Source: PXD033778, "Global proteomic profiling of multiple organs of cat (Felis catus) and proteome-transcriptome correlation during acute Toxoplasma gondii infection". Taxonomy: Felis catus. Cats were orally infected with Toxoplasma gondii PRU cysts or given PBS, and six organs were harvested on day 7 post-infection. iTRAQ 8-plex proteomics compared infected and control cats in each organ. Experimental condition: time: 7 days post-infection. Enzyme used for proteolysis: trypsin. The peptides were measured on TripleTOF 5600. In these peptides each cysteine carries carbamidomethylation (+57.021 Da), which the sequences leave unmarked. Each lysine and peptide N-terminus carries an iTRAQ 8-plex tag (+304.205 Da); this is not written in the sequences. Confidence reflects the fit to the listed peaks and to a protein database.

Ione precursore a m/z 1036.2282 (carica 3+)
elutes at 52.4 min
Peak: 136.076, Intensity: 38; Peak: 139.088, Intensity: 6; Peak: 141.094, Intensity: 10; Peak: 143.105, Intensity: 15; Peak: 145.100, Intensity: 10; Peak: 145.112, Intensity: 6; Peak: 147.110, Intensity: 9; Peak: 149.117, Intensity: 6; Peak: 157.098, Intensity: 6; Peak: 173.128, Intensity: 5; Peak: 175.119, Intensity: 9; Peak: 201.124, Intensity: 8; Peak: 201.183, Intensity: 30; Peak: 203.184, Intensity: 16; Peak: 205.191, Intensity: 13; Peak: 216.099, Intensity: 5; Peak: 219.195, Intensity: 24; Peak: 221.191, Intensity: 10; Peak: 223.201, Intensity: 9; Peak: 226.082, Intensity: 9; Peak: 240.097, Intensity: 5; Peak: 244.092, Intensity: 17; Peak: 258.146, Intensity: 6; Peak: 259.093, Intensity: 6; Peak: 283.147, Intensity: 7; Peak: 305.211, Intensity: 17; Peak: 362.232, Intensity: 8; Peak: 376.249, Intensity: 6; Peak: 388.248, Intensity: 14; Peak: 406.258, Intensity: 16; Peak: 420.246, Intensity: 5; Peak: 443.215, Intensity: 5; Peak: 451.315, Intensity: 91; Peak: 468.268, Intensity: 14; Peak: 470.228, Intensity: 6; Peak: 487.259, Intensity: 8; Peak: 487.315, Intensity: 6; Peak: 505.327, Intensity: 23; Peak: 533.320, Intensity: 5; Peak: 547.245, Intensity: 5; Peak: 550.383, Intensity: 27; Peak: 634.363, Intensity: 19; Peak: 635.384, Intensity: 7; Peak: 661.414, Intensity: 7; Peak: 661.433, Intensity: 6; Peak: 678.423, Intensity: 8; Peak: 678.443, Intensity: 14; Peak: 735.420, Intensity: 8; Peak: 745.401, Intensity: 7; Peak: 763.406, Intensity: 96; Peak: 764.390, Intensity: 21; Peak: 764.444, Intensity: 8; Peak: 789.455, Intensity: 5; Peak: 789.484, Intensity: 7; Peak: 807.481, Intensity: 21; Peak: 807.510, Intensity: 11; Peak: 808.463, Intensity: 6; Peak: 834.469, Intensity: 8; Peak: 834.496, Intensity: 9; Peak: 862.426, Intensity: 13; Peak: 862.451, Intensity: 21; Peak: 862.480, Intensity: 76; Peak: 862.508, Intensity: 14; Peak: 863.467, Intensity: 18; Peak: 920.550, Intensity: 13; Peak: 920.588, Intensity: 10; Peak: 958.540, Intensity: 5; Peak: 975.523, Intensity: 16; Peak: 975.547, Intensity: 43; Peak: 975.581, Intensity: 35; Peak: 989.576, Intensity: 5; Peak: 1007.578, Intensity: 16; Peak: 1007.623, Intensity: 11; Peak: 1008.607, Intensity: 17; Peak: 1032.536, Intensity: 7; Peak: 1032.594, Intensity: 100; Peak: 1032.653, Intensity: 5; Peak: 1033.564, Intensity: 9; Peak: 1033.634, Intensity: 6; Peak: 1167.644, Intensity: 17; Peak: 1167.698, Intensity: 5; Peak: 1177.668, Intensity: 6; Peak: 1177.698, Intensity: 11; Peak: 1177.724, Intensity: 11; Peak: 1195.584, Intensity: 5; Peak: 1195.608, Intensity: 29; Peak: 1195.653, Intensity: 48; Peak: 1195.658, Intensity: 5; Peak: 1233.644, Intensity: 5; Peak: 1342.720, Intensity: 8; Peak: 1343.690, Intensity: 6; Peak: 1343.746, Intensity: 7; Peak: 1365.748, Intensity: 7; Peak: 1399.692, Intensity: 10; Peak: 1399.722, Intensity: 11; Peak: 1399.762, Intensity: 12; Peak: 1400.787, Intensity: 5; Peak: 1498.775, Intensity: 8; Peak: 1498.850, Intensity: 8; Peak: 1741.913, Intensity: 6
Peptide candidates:
1. TVEEVLGYFGVNESTGLSLEQVK [very high]
Precursor error: -2.2 ppm
Intensity explained: 53%
Bond coverage: 18 of 22
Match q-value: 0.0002
Protein match: Sarcoplasmic/endoplasmic reticulum calcium ATPase 2 (ATP2A2, Q00779)
Residues: 8-30
Peaks accounted for:
1032.594	b7
763.406	b4
451.315	y1
862.480	b5
1195.653	b8
136.076	imm. Y
975.581	b6
550.383	y2
505.327	b2
807.481	y4
634.363	b3
305.211	tag ion
244.092	internal-NE
406.258	b1
678.443	y3
1007.623	y6
1399.722	b10
1177.698	y8
920.588	y5
226.082	internal-NE-18
201.124	internal-LS
1342.720	b9
735.420	a4
661.414	y3-17
789.484	y4-18
745.401	b4-18
487.315	b2-18
259.093	internal-EE
157.098	internal-GV
258.146	internal-GLS
1741.913	b13
989.576	y6-18
216.099	internal-NE-28
173.128	internal-LS-28